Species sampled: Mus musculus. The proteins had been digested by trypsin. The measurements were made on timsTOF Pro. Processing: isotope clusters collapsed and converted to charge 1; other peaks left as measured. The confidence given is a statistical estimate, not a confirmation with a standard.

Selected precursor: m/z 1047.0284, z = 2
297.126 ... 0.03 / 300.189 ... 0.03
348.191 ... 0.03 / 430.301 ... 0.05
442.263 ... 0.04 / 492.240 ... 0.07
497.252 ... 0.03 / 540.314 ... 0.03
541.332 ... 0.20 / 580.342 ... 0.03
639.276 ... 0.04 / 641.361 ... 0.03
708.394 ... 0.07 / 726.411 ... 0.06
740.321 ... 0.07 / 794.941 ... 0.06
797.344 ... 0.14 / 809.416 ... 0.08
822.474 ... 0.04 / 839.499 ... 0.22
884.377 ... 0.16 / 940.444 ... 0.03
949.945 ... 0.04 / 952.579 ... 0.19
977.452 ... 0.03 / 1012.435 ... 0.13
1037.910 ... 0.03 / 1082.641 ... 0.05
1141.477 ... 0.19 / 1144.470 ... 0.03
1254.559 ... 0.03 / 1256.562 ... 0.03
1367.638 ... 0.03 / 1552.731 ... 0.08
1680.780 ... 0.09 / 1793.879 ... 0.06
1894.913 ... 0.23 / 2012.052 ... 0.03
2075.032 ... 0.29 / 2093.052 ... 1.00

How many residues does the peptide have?
21 residues.

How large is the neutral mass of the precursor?
2092.042 Da, the result of (m/z minus 1.00728) times 2.

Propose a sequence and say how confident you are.
VVTLQGQIIEQSGTM[+15.9949]SGGGSK
Estimated confidence: 0.99
Alternative assignments: n/a

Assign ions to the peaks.
2093.052 p, 1894.913 y19, 839.499 b8, 541.332 b5, 952.579 b9, 1141.477 y12, 884.377 y10, 797.344 y9, 1012.435 y11, 1680.780 y17, 1552.731 y16, 740.321 y8, 492.240 y6, 1793.879 y18, 726.411 b7, 639.276 y7, 442.263 int(VTLQ), 822.474 b8-NH3, 580.342 b6-H2O, 348.191 y4, 1367.638 y14, 1254.559 y13, 300.189 b3

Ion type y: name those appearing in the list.
y4, y6, y7, y8, y9, y10, y11, y12, y13, y14, y16, y17, y18 and y19.

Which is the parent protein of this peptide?
Structural maintenance of chromosomes protein 4 (Smc4, Q8CG47), residues 735 to 755.

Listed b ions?
b3, b5, b7, b8 and b9.

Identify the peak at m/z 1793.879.
m/z: 1793.879 | Ion: y18 | Description: the last 18 residues (LQGQIIEQSGTMSGGGSK), charge 1+